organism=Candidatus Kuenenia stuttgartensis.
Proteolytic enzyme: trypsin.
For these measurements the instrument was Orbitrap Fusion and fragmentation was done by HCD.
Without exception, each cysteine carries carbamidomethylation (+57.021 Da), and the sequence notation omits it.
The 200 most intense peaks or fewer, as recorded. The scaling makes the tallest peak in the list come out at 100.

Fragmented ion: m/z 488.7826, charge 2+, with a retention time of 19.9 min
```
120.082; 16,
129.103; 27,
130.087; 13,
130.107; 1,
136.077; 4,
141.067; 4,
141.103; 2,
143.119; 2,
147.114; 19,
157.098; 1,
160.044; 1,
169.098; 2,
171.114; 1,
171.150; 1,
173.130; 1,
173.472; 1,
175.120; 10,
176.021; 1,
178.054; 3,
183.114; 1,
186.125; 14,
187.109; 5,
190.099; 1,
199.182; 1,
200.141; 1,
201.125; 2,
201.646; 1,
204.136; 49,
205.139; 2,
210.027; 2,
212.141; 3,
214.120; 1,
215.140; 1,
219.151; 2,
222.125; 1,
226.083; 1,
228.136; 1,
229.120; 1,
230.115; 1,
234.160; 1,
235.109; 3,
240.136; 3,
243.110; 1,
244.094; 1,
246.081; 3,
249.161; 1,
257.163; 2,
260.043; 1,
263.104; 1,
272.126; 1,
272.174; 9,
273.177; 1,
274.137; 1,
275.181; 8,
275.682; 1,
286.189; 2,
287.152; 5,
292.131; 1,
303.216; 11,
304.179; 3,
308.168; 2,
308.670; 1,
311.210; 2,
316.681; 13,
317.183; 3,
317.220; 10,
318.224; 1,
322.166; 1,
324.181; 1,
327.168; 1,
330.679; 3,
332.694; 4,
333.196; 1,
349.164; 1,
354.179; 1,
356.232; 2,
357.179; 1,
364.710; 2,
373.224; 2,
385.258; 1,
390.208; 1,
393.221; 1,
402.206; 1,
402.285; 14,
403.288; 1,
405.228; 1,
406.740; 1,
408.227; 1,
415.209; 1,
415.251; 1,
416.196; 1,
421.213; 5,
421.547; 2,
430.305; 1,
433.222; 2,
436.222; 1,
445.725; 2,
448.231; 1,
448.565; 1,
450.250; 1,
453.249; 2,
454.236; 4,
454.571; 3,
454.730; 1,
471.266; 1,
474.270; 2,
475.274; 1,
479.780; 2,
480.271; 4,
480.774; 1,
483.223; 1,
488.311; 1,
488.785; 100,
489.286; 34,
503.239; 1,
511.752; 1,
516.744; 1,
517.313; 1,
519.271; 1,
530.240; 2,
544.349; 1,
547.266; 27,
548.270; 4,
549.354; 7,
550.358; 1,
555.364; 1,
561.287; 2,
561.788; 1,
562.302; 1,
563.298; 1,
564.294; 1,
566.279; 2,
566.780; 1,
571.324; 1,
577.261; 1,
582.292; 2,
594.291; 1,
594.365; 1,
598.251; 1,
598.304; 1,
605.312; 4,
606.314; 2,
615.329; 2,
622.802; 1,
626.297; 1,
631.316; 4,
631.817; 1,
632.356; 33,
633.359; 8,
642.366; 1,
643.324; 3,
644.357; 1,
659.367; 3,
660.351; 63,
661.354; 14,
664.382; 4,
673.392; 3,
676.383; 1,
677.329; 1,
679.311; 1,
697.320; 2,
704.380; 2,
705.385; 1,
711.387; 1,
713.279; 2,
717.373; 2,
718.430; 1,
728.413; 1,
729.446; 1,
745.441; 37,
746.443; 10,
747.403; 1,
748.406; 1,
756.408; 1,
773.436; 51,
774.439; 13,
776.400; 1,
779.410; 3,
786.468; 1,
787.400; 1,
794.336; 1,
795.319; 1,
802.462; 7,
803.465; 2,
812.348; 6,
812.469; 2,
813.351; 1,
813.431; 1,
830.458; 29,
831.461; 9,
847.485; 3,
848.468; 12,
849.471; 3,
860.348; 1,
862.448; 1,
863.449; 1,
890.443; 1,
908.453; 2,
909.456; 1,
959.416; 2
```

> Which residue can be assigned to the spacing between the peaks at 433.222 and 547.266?
It works out to 114.044, which fits asparagine (N) (residue mass 114.043).

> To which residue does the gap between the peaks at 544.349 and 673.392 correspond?
Spacing 129.043 -> glutamate (E), residue mass 129.043.

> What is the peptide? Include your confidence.
FRENLLGK
Posterior probability: 99%

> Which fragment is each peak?
y1 +K 147.114, y2 +G 204.136, y3 +L 317.220, y4 +L 430.305, y5 +N 544.349, y6 +E 673.392, y7++ +R 415.251, b2 +FR 304.179, b3 +E 433.222, b4 +N 547.266, b4++ 274.137, b5 +L 660.351, b5++ 330.679, b6 +L 773.436, b7 +G 830.458, y1-H2O 129.103, y1-NH3 130.087, y2-H2O 186.125, y2-NH3 187.109, y7-NH3 812.469, y7-NH3++ 406.740, b2-NH3 287.152, b3-H2O 415.209, b3-NH3 416.196, b4-NH3 530.240, b5-NH3 643.324, b5-NH3++ 322.166, b6-NH3 756.408, b7-NH3 813.431, a3 405.228, a4 519.271, a5 632.356, a6 745.441, a7 802.462, precursor-H2O++ 479.780, precursor-NH3++ 480.271, precursor++ 488.785, LG-CO internal 143.119, LG internal 171.114, NL-CO internal 200.141, EN-H2O internal 226.083, NL internal 228.136, EN internal 244.094, ENL internal 357.179, Imm-F 120.082, y1-H2O isotope 130.107, y2 isotope 205.139, y3 isotope 318.224, precursor-NH3++ isotope 480.774, precursor++ isotope 489.286, b4 isotope 548.270, a5 isotope 633.359, b5 isotope 661.354, a6 isotope 746.443, b6 isotope 774.439, a7 isotope 803.465, b7 isotope 831.461

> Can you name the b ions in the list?
b2, b3, b4, b5, b6 and b7.

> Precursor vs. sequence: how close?
Theoretical m/z = 488.7824, thus error = +0.5 ppm.

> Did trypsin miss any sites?
1 skipped, after R2.

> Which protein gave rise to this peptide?
DNA-directed RNA polymerase subunit beta' (rpoC, Q1Q127, Kuenenia stuttgartiensis), residues 334 to 341.